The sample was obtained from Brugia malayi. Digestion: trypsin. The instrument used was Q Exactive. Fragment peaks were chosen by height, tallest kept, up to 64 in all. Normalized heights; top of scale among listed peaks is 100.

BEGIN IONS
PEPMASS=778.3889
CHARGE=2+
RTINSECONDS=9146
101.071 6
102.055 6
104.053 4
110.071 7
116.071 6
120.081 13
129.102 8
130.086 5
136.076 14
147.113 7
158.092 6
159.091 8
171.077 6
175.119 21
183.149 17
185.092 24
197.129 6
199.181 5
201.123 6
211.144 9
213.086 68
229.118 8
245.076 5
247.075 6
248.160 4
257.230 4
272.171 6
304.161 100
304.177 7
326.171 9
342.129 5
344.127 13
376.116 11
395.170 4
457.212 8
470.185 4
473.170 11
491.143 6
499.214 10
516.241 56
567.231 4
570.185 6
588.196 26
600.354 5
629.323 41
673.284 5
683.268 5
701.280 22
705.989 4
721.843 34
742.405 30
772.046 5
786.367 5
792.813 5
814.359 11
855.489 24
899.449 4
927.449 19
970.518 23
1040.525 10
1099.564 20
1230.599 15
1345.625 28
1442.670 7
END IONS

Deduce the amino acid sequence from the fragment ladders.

The precursor at m/z 778.3889, charge 2+, has a neutral mass of 1554.763 Da.

y ions, from the C-terminus, starting at water plus a proton (19.018):
y1 175.119: +156.101 = R
y2 304.161: +129.042 = E
y4 516.241: +212.080 = a gap that could be D + P
y5 629.323: +113.082 = L/I
y6 742.405: +113.082 = L/I
y7 855.489: +113.084 = L/I
y8 970.518: +115.029 = D
y9 1099.564: +129.046 = E
y10 1230.599: +131.035 = M
y11 1345.625: +115.026 = D
y12 1442.670: +97.045 = P
From the last y ion up to MH+: 113.10 = L/I

b series, read from the N-terminus, starting from a proton (1.007):
b2 211.144: +210.137 = a gap that could be L/I + P
b3 326.171: +115.027 = D
b4 457.212: +131.041 = M
b6 701.280: +244.068 = a gap that could be D + E
b7 814.359: +113.079 = L/I
b8 927.449: +113.090 = L/I
b9 1040.525: +113.076 = L/I

Partial sequence: LPDMEDLLL(212.080 Da)ER. Any L could be I.

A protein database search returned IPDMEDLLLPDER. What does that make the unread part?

The gap of 212.080 is PD, calculated 212.080.
Peptide mass: 1554.760 Da (calculated).

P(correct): 0.99
Matched peaks: 102.06 -> Imm-E, 104.05 -> Imm-M, 158.09 -> y1-NH3+, 175.12 -> y1+, 183.15 -> a2+, 185.09 -> PD-CO internal, 201.12 -> DL-CO internal, 211.14 -> b2+, 213.09 -> PD internal, 229.12 -> DL internal, 245.08 -> ED internal, 247.08 -> DM internal, 304.16 -> y2+, 326.17 -> b3+, 342.13 -> PDE internal, 344.13 -> PDM internal, 376.12 -> DME internal, 457.21 -> b4+, 473.17 -> PDME internal, 491.14 -> DMED internal, 499.21 -> y4-NH3+, 516.24 -> y4+, 588.20 -> PDMED internal, 629.32 -> y5+, 673.28 -> a6+, 683.27 -> b6-H2O+, 701.28 -> b6+, 721.84 -> y12++, 742.41 -> y6+, 786.37 -> a7+, 814.36 -> b7+, 855.49 -> y7+, 899.45 -> a8+, 927.45 -> b8+, 970.52 -> y8+, 1040.53 -> b9+, 1099.56 -> y9+, 1230.60 -> y10+, 1345.63 -> y11+, 1442.67 -> y12+